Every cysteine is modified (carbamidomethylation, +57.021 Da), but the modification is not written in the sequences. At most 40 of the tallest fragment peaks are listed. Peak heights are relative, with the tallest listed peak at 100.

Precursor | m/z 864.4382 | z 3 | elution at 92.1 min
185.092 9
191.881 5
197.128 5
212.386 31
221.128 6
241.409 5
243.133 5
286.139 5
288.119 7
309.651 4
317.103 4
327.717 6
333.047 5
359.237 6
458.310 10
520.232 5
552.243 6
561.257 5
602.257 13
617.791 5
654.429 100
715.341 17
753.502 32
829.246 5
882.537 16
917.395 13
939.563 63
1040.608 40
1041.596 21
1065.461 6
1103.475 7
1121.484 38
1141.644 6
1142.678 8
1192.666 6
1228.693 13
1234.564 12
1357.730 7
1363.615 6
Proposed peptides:
1. TFSHELSDFGLESTTGEVPVVAIR (0.99)
Formula: C115H179N29O39
Precursor error: +0.5 ppm
Explained intensity: 80%
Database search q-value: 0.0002
Protein match: Protein disulfide-isomerase A3 (Pdia3, P27773)
Residues: 306-329
Precursor neutral mass: 2590.293 Da
Residues the ladder does not order: T1-E5, S7-D8, F9-G10, P19-V20, A22-R24
Labelled peaks:
- 197.128: int. VP
- 221.128: a2
- 243.133: int. EL
- 286.139: int. GEV
- 288.119: int. TGE
- 327.717: y6(2+)
- 359.237: y3
- 458.310: y4
- 552.243: b10-H2O(2+)
- 561.257: b10(2+)
- 602.257: b5
- 617.791: b11(2+)
- 654.429: y6
- 715.341: b6
- 753.502: y7
- 882.537: y8
- 917.395: b8
- 939.563: y9
- 1040.608: y10
- 1103.475: b10-H2O
- 1121.484: b10
- 1141.644: y11
- 1228.693: y12
- 1234.564: b11
- 1357.730: y13
- 1363.615: b12

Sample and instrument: The material is from Mus musculus. Digestion protease: trypsin. The experiment used Q Exactive HF as its mass spectrometer.